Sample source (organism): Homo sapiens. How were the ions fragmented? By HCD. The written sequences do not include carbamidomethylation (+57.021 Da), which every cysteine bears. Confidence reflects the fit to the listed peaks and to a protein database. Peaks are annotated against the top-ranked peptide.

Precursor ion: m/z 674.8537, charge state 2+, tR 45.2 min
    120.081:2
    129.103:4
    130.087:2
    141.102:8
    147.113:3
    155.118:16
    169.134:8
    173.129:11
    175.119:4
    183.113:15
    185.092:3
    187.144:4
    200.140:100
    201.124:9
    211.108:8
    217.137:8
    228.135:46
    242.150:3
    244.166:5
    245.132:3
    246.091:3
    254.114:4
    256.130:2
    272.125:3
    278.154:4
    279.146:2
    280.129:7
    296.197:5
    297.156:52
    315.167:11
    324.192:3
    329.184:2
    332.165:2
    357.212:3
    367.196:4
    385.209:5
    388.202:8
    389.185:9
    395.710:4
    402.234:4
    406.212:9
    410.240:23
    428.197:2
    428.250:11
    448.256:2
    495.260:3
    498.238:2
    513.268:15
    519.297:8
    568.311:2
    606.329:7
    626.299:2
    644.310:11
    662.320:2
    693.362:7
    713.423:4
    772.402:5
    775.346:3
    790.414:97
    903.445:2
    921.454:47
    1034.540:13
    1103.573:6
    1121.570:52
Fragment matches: 129.103 y1-H2O, 130.087 y1-NH3, 147.113 y1, 173.129 int IS-CO, 183.113 int IS-H2O, 185.092 int PS, 200.140 a2, 201.124 int IS, 211.108 b2-NH3, 217.137 int IM-CO, 228.135 b2, 242.150 int LQ, 245.132 int IM, 254.114 int PSS-H2O, 272.125 int PSS, 278.154 y2, 297.156 b3-H2O, 315.167 b3, 329.184 int SLQ, 332.165 int SIM, 385.209 int PSSL, 388.202 y3-H2O, 389.185 y3-NH3, 395.710 y7^2+, 406.212 y3, 410.240 b4-H2O, 428.250 b4, 513.268 int PSSLQ, 519.297 y4, 606.329 y5, 644.310 int PSSLQM, 693.362 y6, 772.402 y7-H2O, 790.414 y7, 903.445 y8-H2O, 921.454 y8, 1034.540 y9, 1121.570 y10
Candidate sequences:
* NISIMPSSLQMK (99%)
PTMs: none; Calculated mass: 1347.6890 Da; From protein: E3 ubiquitin-protein ligase E3D (UBE3D, Q7Z6J8); Neutral mass: 1347.693 Da; Stretches of unproven order: N1-I2